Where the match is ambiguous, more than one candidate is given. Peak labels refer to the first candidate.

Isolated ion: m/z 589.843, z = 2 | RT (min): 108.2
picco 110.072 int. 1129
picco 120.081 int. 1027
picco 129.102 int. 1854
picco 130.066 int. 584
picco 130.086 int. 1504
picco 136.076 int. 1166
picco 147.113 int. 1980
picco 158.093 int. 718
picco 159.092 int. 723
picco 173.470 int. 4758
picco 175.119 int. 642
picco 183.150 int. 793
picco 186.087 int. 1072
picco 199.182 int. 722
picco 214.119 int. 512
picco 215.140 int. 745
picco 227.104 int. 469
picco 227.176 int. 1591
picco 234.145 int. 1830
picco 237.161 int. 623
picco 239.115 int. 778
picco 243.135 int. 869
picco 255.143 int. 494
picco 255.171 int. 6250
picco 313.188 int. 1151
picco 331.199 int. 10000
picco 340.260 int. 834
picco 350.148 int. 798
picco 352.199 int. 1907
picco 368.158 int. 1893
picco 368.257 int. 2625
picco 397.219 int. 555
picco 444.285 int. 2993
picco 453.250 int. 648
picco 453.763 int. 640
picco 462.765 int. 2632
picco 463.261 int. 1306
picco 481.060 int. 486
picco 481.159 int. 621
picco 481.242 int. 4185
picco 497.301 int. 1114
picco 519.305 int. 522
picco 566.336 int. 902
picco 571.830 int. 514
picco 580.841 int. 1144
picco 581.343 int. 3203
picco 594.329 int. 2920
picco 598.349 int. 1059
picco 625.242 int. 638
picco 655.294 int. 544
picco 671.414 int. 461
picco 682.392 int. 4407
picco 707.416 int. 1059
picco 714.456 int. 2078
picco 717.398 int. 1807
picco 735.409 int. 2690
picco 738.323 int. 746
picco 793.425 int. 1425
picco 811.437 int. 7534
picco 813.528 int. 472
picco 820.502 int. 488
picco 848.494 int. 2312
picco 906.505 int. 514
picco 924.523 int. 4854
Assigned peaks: 147.113 [y1]; 234.145 [y2]; 331.199 [y3]; 444.285 [y4]; 581.343 [y5]; 682.392 [y6]; 811.437 [y7]; 924.523 [y8]; 462.765 [y8 2+]; 519.305 [y9 2+]; 255.171 [b2]; 368.257 [b3]; 497.301 [b4]; 598.349 [b5]; 735.409 [b6]; 848.494 [b7]; 129.102 [y1-H2O]; 130.086 [y1-NH3]; 313.188 [y3-H2O]; 793.425 [y7-H2O]; 397.219 [y7-H2O 2+]; 906.505 [y8-H2O]; 453.763 [y8-H2O 2+]; 237.161 [b2-H2O]; 717.398 [b6-H2O]; 227.176 [a2]; 340.260 [a3]; 707.416 [a6]; 820.502 [a7]; 580.841 [precursor-H2O 2+]; 215.140 [int LE-CO]; 239.115 [int TH]; 243.135 [int LE]; 350.148 [int ETH-H2O]; 352.199 [int THL]; 368.158 [int ETH]; 481.242 [int LETH]; 110.072 [immonium H]
Putative peptide: (+27.99)-LLLETHLPSK
P(correct): 0.90
PTMs: formylation on the N-terminus
Elemental formula: C54H91N13O16
Matched intensity: 76%
Cleavages seen: 9 of 9
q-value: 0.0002
Stretches of unproven order: none

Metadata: Sampled organism(s): Homo sapiens. Conditions of this sample: material: immortalized podocytes, streptavidin pulldown; treatment: BioID bait Cdc42; genotype: wild type. The protease here was trypsin. Mass spectrometer used: Orbitrap Fusion.